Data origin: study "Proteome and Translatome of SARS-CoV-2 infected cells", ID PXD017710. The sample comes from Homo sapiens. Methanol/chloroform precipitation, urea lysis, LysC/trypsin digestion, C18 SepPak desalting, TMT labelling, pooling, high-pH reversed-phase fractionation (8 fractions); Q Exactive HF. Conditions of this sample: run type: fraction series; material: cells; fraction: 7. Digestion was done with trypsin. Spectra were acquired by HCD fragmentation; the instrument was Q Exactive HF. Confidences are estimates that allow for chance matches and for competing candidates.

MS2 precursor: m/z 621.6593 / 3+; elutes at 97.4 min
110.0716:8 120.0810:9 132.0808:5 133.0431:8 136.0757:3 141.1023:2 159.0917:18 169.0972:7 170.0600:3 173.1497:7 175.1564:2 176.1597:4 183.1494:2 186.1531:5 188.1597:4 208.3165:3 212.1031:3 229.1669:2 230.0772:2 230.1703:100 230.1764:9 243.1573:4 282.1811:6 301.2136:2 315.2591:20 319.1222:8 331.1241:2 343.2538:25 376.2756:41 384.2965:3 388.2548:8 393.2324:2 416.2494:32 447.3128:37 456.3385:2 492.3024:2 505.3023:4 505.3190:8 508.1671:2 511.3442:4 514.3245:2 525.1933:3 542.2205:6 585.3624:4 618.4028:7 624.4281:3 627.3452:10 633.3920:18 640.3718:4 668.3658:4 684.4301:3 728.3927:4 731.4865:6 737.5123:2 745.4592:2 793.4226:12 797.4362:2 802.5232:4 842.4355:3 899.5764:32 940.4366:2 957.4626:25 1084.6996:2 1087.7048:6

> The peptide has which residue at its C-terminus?
Residue: lysine (K).

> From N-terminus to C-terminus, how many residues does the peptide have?
A total of 11 residues.

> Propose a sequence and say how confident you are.
[TMT6plex]-WPNTNDIC[Carbamidomethyl]WAK[TMT6plex]
Conf.: 99%
Alternatives: none in contention

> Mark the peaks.
230.1703 = whole tag | 376.2756 = y1 | 447.3128 = y2 | 416.2494 = b1 | 957.4626 = b6 | 159.0917 = imm W | 633.3920 = y3 | 793.4226 = y4 | 627.3452 = b3 | 133.0431 = imm C(cam) | 388.2548 = a1 | 542.2205 = int PNTND | 728.3927 = b4 | 842.4355 = b5 | 331.1241 = int TND | 940.4366 = b6-NH3

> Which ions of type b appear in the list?
b1, b3, b4, b5 and b6.

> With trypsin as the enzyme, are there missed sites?
Missed cleavages: none.

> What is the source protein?
Sucrase-isomaltase, intestinal (SI, P14410), residues 1323 to 1333.